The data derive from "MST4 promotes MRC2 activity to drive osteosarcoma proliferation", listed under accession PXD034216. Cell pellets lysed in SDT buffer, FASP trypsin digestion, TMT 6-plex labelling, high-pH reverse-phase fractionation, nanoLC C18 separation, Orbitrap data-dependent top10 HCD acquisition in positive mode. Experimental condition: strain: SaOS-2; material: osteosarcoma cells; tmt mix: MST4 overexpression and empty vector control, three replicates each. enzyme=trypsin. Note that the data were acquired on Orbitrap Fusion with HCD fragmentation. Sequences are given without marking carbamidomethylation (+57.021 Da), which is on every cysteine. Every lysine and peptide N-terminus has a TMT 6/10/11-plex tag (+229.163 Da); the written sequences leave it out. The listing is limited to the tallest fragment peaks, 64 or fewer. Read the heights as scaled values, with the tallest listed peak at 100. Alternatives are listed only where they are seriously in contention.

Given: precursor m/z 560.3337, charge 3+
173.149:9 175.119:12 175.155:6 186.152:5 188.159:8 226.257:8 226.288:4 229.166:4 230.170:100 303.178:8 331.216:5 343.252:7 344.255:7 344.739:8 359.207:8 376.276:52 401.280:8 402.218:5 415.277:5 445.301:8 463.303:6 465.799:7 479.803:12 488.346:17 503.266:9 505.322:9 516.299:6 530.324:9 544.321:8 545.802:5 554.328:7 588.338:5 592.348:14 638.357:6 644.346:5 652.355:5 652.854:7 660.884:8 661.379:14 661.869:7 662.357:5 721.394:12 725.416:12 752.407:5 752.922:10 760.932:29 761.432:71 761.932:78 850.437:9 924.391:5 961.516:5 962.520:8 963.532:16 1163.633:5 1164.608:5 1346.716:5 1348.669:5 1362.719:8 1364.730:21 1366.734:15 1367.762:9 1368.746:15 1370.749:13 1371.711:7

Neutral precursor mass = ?
Subtract 1.00728 from the m/z and multiply the result by 3: 1677.979 Da.

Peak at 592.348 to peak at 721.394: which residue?
Delta = 129.046; match: glutamate (E) (residue mass 129.043).

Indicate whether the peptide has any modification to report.
No, nothing to report.

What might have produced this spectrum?
EKLEESEK
P(correct): 99%

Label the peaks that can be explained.
230.17  tag ion
331.22  a1+
359.21  b1+
376.28  y1+
415.28  b3++
479.80  b4++
505.32  y2+
544.32  b5++
554.33  precursor-H2O+++
592.35  y3+
652.36  b7++
652.85  b7++ isotope
660.88  y7++
721.39  y4+
850.44  y5+
963.53  y6+

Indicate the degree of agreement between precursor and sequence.
The calculated m/z comes out at 560.3325, for an error of +2.1 ppm.

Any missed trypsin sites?
1 left uncut: after K2.

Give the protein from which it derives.
Kinesin-like protein KIF13A (KIF13A, Q9H1H9), residues 394 to 401.